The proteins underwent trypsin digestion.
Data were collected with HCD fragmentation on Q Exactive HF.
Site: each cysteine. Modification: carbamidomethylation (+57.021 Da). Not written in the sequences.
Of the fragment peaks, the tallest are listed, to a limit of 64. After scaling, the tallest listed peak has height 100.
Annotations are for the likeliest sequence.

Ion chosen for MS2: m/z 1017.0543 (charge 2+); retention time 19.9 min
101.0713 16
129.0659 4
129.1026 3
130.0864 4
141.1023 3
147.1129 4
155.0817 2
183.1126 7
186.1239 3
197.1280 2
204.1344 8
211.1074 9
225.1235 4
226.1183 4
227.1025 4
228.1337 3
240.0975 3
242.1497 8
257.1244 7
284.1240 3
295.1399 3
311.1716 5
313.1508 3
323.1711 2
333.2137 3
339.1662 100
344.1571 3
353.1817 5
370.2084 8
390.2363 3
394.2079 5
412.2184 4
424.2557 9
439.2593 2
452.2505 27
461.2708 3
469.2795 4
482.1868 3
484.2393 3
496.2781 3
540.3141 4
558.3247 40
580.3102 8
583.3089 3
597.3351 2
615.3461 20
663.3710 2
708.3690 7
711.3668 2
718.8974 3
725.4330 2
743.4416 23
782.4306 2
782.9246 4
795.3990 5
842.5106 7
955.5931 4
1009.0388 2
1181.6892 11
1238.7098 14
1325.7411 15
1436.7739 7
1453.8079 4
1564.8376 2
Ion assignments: y1 147.1129; y3 333.2137; y11 1181.6892; y12 1238.7098; y13 1325.7411; y13++ 663.3710; y14 1453.8079; b2 211.1074; b3 339.1662; b4 452.2505; b5 580.3102; b6 708.3690; b7 795.3990; y1-H2O 129.1026; y1-NH3 130.0864; y14-NH3 1436.7739; y14-NH3++ 718.8974; y15-NH3 1564.8376; y15-H2O++ 782.4306; y15-NH3++ 782.9246; a2 183.1126; a3 311.1716; a4 424.2557; int. GP 155.0817; int. PQ 226.1183; int. VQ 228.1337; int. QL 242.1497; int. QQ 257.1244; int. QQS 344.1571; int. QLQ 370.2084; int. VQLQ 469.2795; imm. Q 101.0713
Likeliest peptide: (pyro)-QVQLQQSGPQLVRPGTSVK
How sure: 90%
Not ruled out: none in contention
Modifications: cyclisation to pyroglutamate on the N-terminus
Molecular formula: C88H149N27O28
Monoisotopic mass: 2032.1065 Da
Bond coverage: 9 of 18
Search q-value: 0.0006
Neutral mass: 2032.094 Da
Residues whose order the peaks leave open: Q1-V2, P9-T16, S17-V18